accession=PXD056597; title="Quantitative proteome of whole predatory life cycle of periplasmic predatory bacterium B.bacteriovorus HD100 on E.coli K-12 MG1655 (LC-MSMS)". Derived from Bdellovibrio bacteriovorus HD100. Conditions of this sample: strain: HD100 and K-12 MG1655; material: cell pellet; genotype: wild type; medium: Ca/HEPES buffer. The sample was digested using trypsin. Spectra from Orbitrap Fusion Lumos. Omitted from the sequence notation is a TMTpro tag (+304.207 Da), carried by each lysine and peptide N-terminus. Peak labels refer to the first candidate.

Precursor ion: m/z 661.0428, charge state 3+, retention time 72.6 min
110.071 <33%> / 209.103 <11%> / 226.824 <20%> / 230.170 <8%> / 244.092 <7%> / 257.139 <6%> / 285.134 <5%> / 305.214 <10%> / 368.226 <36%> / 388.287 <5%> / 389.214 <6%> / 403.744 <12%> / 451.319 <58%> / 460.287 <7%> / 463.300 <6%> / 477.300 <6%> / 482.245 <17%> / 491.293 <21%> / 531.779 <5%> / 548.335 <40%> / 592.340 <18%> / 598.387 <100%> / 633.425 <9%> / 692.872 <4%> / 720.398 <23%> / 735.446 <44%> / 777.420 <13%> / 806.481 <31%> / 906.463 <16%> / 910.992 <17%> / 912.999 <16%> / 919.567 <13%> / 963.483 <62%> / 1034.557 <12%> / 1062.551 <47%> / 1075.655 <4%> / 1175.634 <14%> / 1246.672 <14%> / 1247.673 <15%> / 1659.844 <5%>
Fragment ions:
451.32  y1 +K
598.39  y2 +F
735.45  y3 +H
368.23  y3^2
806.48  y4 +A
403.74  y4^2
919.57  y5 +I
460.29  y5^2
1075.66  y7 +GV
491.29  b1 +W
592.34  b2 +T
720.40  b3 +Q
777.42  b4 +G
906.46  b5 +E
963.48  b6 +G
1062.55  b7 +V
1175.63  b8 +I
1246.67  b9 +A
463.30  a1
1034.56  a7
209.10  int(AH)
244.09  int(GEG)
257.14  int(HF-CO)
285.13  int(HF)
110.07  Imm-H
305.21  whole tag
1247.67  b9+i
Call: WTQGEGVIAHFK
Certainty: confident
Mods: only the fixed ones
Calculated mass: 1980.1078 Da
Error: -0.6 ppm
Bonds covered: 11 of 11
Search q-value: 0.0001
Protein's organism: Bdellovibrio bacteriovorus
Neutral mass: 1980.107 Da